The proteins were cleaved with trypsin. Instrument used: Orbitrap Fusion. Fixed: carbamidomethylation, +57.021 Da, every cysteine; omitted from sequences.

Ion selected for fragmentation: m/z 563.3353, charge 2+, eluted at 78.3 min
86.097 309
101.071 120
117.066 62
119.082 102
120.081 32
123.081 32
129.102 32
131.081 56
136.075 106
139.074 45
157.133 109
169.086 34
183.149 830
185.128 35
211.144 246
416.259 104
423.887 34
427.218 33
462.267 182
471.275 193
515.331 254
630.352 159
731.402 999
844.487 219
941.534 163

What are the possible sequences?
{"LAPITDVAAVR": "confident, 99%"}

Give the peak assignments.
imm. L/I	86.097
a2	157.133
internal PI-CO	183.149
b2	185.128
internal PI	211.144
y4	416.259
internal PITD	427.218
y9-H2O++	462.267
y9++	471.275
y5	515.331
y6	630.352
y7	731.402
y8	844.487
y9	941.534

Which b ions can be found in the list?
b2.

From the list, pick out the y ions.
y4, y5, y6, y7, y8 and y9.